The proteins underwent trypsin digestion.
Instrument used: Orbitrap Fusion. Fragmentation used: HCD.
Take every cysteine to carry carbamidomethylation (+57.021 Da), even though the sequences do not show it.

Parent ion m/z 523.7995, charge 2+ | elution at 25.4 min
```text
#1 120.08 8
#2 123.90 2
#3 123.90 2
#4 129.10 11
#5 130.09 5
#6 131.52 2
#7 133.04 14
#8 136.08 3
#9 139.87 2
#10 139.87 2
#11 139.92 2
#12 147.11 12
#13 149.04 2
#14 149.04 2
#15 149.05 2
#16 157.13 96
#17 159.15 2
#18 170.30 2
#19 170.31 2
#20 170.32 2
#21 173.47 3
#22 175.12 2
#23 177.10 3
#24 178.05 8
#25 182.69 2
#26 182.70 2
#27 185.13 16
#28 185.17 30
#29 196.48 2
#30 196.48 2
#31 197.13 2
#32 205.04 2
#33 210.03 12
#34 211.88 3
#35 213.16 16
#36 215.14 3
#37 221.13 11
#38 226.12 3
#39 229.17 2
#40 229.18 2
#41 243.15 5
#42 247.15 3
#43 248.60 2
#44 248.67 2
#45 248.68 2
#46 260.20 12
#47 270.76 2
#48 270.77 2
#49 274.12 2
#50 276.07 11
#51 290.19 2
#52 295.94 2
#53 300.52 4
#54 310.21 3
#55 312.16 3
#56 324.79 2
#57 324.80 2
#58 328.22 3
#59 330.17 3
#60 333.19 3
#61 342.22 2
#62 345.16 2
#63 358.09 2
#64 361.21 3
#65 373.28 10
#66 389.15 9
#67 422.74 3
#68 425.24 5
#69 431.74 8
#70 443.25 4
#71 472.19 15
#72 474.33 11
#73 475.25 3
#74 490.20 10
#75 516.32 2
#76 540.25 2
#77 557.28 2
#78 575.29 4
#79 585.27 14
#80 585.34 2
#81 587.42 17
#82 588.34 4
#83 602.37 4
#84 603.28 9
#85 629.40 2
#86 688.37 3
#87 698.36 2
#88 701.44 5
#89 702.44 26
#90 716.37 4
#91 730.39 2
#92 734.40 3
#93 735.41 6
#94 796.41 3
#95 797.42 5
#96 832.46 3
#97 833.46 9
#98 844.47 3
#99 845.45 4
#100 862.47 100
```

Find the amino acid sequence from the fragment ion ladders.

The 2+ precursor ion, m/z 523.7995, has neutral mass 1045.584 Da.

The y-ion series, read from the C-terminus, with a start of 19.018 (water plus a proton):
y1 147.11: +128.09 = K
y2 260.20: +113.09 = L/I
y3 373.28: +113.08 = L/I
y4 474.33: +101.05 = T
y5 587.42: +113.09 = L/I
y6 702.44: +115.02 = D
y7 862.47: +160.03 = C(+57.02)
From the last y ion up to MH+: 184.12 = a gap that fits A + L/I (order open)

b ions, from the N-terminus, starting at a proton (1.007):
b2 185.13: +184.12 = a gap that fits A + L/I (order open)
b3 345.16: +160.03 = C(+57.02)

The steps fix <184.12>CDLTLLK, where a mass stands for residues that they leave open. L stands for leucine or isoleucine, which have the same mass.

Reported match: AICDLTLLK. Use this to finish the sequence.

184.12: AI, 184.121 by calculation
Total: 1045.584 Da calculated, 1045.584 Da from the precursor.

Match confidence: 0.99
Peak labels: 129.10 = y1-H2O, 130.09 = y1-NH3, 133.04 = imm(C(cam)), 147.11 = y1, 157.13 = a2, 185.13 = b2, 197.13 = internal-LT-H2O, 215.14 = internal-LT, 260.20 = y2, 274.12 = internal-IC, 276.07 = internal-CD, 310.21 = internal-LTL-H2O, 312.16 = internal-DLT-H2O, 328.22 = internal-LTL, 330.17 = internal-DLT, 345.16 = b3, 373.28 = y3, 389.15 = internal-ICD, 422.74 = y7-H2O^2+, 431.74 = y7^2+, 443.25 = internal-DLTL, 474.33 = y4, 490.20 = internal-CDLT, 587.42 = y5, 702.44 = y6, 844.47 = y7-H2O, 845.45 = y7-NH3, 862.47 = y7